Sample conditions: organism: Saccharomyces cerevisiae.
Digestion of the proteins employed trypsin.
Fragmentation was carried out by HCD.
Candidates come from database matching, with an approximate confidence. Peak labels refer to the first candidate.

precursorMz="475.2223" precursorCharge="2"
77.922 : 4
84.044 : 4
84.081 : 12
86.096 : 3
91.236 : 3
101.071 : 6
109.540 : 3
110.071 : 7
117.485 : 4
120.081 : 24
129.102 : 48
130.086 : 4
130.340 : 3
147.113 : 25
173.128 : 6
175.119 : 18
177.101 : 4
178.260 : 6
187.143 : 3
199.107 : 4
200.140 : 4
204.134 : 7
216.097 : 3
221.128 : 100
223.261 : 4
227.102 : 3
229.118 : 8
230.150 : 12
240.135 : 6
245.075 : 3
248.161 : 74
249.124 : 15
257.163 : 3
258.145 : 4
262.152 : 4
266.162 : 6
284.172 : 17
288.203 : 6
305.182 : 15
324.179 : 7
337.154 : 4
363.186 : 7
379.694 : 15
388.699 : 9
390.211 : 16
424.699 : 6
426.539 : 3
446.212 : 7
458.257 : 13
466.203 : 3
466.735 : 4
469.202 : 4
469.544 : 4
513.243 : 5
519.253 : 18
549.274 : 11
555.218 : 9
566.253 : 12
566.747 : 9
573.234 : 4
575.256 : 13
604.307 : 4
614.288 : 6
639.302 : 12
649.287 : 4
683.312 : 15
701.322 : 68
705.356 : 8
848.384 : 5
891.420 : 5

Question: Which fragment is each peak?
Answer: y1 147.11 | y2 284.17 | y4 513.24 | y5 614.29 | y6 701.32 | y7 848.38 | y7(2+) 424.70 | b2 249.12 | y1-H2O 129.10 | y1-NH3 130.09 | y2-H2O 266.16 | y6-H2O 683.31 | a2 221.13 | imm K-NH3 84.08 | imm H 110.07 | imm F 120.08

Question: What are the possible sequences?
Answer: TFSTNDHK
Posterior probability: 0.99
Alternative assignments: -
Probable co-eluting peptide: FKEEDEKESQR/3 at m/z 475.56, with y1 175.12 | y3 390.21 | y4 519.25 | b5 649.29 | y7 891.42